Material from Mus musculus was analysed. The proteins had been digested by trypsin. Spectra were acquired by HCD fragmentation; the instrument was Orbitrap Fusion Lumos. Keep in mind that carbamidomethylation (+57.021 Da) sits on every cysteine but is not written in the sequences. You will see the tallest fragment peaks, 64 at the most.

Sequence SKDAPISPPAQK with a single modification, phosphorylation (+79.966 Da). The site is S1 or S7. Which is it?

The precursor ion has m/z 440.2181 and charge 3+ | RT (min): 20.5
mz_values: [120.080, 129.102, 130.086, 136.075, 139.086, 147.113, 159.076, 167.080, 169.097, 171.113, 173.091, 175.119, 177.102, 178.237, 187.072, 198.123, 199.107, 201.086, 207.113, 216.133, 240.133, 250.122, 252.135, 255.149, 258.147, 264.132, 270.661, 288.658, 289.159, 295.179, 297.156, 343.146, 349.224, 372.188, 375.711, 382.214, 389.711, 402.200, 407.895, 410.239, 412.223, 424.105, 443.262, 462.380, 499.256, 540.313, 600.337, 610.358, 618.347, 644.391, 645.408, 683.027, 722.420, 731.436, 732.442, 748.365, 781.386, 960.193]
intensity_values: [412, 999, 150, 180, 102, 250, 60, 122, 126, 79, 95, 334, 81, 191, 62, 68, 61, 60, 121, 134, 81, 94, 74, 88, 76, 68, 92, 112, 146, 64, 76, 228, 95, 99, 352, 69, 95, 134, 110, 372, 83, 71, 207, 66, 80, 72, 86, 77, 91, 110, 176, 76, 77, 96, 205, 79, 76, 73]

Looking at b2+ at 216.133, b4+ at 402.200 and b5+ at 499.256, the match is with S7, not with S1. The modified site is S7, giving SKDAPIS[+79.9663]PPAQK.

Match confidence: 99%
Marked peaks: 147.113: y1+, 443.262: y4+, 540.313: y5+, 270.661: y5++, 216.133: b2+, 402.200: b4+, 499.256: b5+, 129.102: y1-H2O+, 130.086: y1-NH3+, 258.147: y2-NH3+, 722.420: y7-H3PO4+, 410.239: y8-H3PO4++, 198.123: b2-H2O+, 199.107: b2-NH3+, 389.711: b8-H3PO4++, 297.156: int. PAQ, 412.223: int. KDAP